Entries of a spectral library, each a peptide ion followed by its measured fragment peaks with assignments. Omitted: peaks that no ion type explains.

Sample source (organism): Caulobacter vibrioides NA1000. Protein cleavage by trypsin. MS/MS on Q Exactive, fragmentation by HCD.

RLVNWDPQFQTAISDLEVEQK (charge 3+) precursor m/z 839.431
173.129	6	IS-CO internal
201.123	6	IS internal
212.103	6	QT-H2O internal
226.119	20	PQ internal
230.114	3	QT internal
257.161	3	y2-H2O
258.145	7	y2-NH3
275.172	10	y2
276.133	8	QF internal
316.149	7	ISD internal
359.171	6	FQT-H2O internal
369.261	8	b3
373.187	4	PQF internal
377.183	4	FQT internal
386.203	12	y3-H2O
404.214	12	y3
445.192	4	SDLE internal
483.305	8	b4
501.246	9	PQFQ internal
503.282	15	y4
505.269	7	b8++
578.796	10	b9++
632.324	11	y5
642.824	4	b10++
669.385	18	b5
672.339	8	y12-NH3++
684.348	16	b11-H2O++
684.841	16	b11-NH3++
693.349	10	b11++
719.862	7	b12-H2O++
720.364	11	b12-NH3++
728.870	4	b12++
729.372	5	b12++ iso1
745.412	12	y6
784.410	100	b6
860.435	18	y7
881.466	5	b7
947.468	58	y8
981.524	6	a8
1009.521	60	b8
1060.554	40	y9
1131.591	26	y10
1156.592	21	b9
1232.638	25	y11
1284.646	8	b10
1343.676	5	y12-NH3
1360.703	5	y12
1456.740	5	b12
1457.750	6	b12 iso1
1507.765	4	y13
Probability: 0.99

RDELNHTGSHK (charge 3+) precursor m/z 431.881
110.071	100	immonium H
129.102	34	y1-H2O
130.086	23	y1-NH3
147.112	20	y1
272.134	4	b2
324.663	5	y6-H2O++
374.179	4	b6-H2O++
374.672	4	b6-NH3++
401.177	19	b3
425.876	21	precursor-H2O+++
426.208	27	precursor-NH3+++
428.225	8	y4
496.732	8	b9-H2O++
511.262	4	y5-H2O
514.259	9	b4
529.271	12	y5
574.266	10	b10++
600.306	4	a5
628.304	35	b5
Probability: 0.99

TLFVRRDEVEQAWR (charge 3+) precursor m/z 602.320
158.092	16	y1-NH3
159.092	26	immonium W
175.119	76	y1
187.144	100	a2
197.128	33	b2-H2O
215.139	28	b2
432.235	13	y3
444.756	87	b7++
509.279	24	b8++
560.292	25	y4
568.635	10	y13+++
596.316	16	precursor-H2O+++
596.645	21	precursor-NH3+++
623.331	19	b10++
623.837	20	b10++ iso1
687.370	17	b11++
687.868	20	b11++ iso1
689.337	31	y5
713.866	15	b12-H2O++
722.882	41	b12++
770.391	22	y6-H2O
787.399	81	y12-NH3++
815.918	28	b13++
843.938	13	y13-NH3++
917.448	38	y7
Probability: 0.99

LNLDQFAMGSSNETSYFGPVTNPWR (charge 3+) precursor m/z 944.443
197.128	3	PV internal
200.139	2	a2
223.107	2	SY-CO internal
228.135	16	b2
244.092	3	DQ internal
251.101	2	SY internal
254.152	2	GPV internal
276.132	2	QF internal
331.122	2	SNE internal
341.215	2	b3
357.178	2	LDQ internal
391.160	2	DQF internal
426.237	2	y7-H2O++
435.234	15	y7++
441.225	3	y3-NH3
456.246	3	b4
458.252	27	y3
463.749	3	y8++
471.219	3	NLDQ internal
572.294	19	y4
584.306	4	b5
673.340	27	y5
714.347	4	b6-NH3
731.369	7	b6
785.389	8	b7-NH3
802.405	12	b7
869.463	63	y7
909.473	3	y8-NH3
916.427	7	b8-NH3
926.484	100	y8
1073.554	56	y9
1236.619	12	y10
1323.638	17	y11
1424.699	10	y12
Probability: 0.99

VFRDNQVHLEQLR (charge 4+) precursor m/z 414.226
120.081	100	immonium F
158.092	2	y1-NH3
175.119	8	y1
219.149	4	a2
288.203	3	y2
398.226	14	y6++
416.262	8	y3
419.204	4	FRD internal
447.765	5	y7++
469.919	7	y11+++
470.254	7	y11+++ iso1
518.942	62	y12+++
527.296	2	y4-H2O
533.246	4	FRDN internal
545.304	20	y4
568.809	2	y9++
626.324	2	y10++
641.363	2	y5-NH3
658.387	34	y5
732.376	9	a6
743.346	3	b6-NH3
760.372	17	b6
795.447	19	y6
894.513	2	y7
Probability: 0.99